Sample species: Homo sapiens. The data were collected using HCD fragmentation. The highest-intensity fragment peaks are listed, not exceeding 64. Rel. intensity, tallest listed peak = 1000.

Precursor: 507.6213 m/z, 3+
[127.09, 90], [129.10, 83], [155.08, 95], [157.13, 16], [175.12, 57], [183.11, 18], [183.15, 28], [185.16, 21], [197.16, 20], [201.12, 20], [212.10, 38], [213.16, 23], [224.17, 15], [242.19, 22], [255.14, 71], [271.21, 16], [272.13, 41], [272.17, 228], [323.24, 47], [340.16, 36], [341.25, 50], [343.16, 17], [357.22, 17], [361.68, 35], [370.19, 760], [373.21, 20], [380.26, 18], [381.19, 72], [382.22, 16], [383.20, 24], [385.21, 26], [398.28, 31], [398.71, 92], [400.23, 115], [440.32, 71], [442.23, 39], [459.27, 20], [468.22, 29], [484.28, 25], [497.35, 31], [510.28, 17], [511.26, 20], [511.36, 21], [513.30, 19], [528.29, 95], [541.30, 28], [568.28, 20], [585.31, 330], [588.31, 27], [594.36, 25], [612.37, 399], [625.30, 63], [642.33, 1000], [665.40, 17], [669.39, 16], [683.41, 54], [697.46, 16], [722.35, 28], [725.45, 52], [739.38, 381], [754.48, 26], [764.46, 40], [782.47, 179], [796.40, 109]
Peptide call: KLVVGDLGPGGQQPR (very high)
Precursor error: -3.3 ppm | Matched intensity: 88% | Bonds covered: 13 of 14 | Taxon: Homo sapiens | Measured neutral mass: 1519.842 Da | Order not shown by the fragments: K1-L2
Assignments: 642.33 -> y6, 370.19 -> y7++, 612.37 -> b6, 739.38 -> y7, 585.31 -> y5, 272.17 -> y2, 782.47 -> b8, 400.23 -> y3, 796.40 -> y8, 155.08 -> int(GP), 528.29 -> y4, 398.71 -> y8++, 127.09 -> int(GP-CO), 440.32 -> b4, 255.14 -> y2-NH3, 625.30 -> y6-NH3, 175.12 -> y1, 725.45 -> b7, 341.25 -> b3, 323.24 -> b3-H2O, 272.13 -> int(VGD), 764.46 -> b8-H2O, 212.10 -> int(GPG), 340.16 -> int(PGGQ), 361.68 -> y7-NH3++, 497.35 -> b5, 468.22 -> int(PGGQQ), 722.35 -> y7-NH3, 385.21 -> int(VGDL), 754.48 -> a8, 594.36 -> b6-H2O, 383.20 -> y3-NH3, 213.16 -> int(LV), 242.19 -> b2, 185.16 -> int(LV-CO), 511.26 -> y4-NH3, 568.28 -> y5-NH3, 510.28 -> y4-H2O, 343.16 -> int(GDLG), 697.46 -> a7, 224.17 -> b2-H2O